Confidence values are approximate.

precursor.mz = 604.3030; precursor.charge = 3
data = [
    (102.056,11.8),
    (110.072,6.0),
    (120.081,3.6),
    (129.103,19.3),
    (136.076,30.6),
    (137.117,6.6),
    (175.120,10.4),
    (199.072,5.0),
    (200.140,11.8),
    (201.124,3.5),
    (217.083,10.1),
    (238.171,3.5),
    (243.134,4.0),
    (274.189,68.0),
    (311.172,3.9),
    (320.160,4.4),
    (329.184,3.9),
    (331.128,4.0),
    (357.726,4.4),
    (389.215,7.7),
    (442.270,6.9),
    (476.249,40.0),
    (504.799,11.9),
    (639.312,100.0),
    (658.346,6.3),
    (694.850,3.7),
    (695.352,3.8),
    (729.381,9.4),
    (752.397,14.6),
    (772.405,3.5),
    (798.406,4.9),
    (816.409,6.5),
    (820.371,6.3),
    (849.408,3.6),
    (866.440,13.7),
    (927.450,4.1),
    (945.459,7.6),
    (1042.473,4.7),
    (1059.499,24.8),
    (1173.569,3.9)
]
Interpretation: AKEISEASENIYSDVR
Est. probability: 0.98
Precursor mass error: +7.0 ppm; Intensity explained: 85%; Bonds covered: 13 of 15; Measured neutral mass: 1809.887 Da
Annotation: 639.312 -> y5; 274.189 -> y2; 476.249 -> y4; 136.076 -> Y immonium; 1059.499 -> b10; 752.397 -> y6; 866.440 -> y7; 200.140 -> b2; 102.056 -> E immonium; 175.120 -> y1; 217.083 -> internal SE; 729.381 -> b7; 389.215 -> y3; 945.459 -> b9; 442.270 -> b4; 816.409 -> b8; 658.346 -> b6; 199.072 -> internal SE-H2O; 798.406 -> b8-H2O; 1042.473 -> b10-NH3; 320.160 -> y5 2+; 927.450 -> b9-H2O; 243.134 -> internal EI; 331.128 -> internal SEN; 311.172 -> b3-H2O; 329.184 -> b3; 849.408 -> y7-NH3; 201.124 -> internal IS

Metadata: Taxon: Homo sapiens. Sample details: extract: whole proteome; method: triplex SILAC (light/medium/heavy), basic reversed-phase fractionation, Q Exactive; silac mix: light DMSO, medium lenalidomide 1 uM, heavy lenalidomide 10 uM; fraction: 14. Protein digestion was performed with trypsin. Ion dissociation was performed by HCD.